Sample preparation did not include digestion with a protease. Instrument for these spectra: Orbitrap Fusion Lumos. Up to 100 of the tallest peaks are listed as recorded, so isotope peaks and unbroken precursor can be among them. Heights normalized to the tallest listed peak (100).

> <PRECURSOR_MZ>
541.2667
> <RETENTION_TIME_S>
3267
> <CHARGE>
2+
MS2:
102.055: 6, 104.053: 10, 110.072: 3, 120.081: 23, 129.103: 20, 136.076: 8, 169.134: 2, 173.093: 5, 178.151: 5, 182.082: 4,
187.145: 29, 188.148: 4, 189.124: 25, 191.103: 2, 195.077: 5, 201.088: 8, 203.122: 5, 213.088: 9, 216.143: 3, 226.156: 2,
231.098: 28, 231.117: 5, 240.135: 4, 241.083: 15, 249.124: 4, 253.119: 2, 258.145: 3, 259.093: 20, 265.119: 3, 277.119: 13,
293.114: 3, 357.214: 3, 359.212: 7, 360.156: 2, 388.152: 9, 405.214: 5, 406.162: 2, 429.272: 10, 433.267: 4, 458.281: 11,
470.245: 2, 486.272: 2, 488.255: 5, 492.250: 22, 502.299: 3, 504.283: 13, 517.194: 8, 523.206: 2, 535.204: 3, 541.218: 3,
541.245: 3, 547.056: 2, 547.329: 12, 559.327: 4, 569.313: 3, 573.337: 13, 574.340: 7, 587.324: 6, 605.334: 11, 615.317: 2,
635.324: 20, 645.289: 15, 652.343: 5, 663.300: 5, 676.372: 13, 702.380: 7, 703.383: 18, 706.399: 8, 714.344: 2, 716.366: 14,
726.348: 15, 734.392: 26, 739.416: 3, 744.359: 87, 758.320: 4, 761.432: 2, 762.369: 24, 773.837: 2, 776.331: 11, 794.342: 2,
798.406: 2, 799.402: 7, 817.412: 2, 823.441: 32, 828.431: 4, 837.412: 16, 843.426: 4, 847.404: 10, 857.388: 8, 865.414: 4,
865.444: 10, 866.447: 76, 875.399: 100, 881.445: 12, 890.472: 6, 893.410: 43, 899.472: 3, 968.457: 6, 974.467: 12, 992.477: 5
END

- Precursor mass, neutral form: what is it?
  Mass (neutral) 1080.519 Da, computed as (m/z − 1.00728) × 2.

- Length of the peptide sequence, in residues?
  Residue count: 9.

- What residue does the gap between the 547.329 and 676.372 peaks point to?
  The gap equals 129.043 and corresponds to glutamate (E), which has a residue mass of 129.043.

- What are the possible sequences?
  1. EEFEKVMVA (99%)

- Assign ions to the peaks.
  189.12 [y_2] | 547.33 [y_5] | 676.37 [y_6] | 823.44 [y_7] | 259.09 [b_2] | 406.16 [b_3] | 535.20 [b_4] | 663.30 [b_5] | 762.37 [b_6] | 893.41 [b_7] | 992.48 [b_8] | 241.08 [b_2-H2O] | 388.15 [b_3-H2O] | 517.19 [b_4-H2O] | 645.29 [b_5-H2O] | 744.36 [b_6-H2O] | 875.40 [b_7-H2O] | 974.47 [b_8-H2O] | 102.06 [a_1] | 231.10 [a_2] | 865.41 [a_7] | 203.12 [int. VM-CO] | 231.12 [int. VM] | 240.14 [int. EK-H2O] | 249.12 [int. EF-CO] | 258.15 [int. EK] | 277.12 [int. EF] | 357.21 [int. EKV] | 359.21 [int. KVM] | 405.21 [int. FEK] | 458.28 [int. KVMV] | 488.26 [int. EKVM] | 504.28 [int. FEKV] | 104.05 [imm(M)] | 120.08 [imm(F)]

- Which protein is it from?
  Cytoplasmic dynein 1 heavy chain 1 (DYNC1H1, Q14204), residues 407 to 415.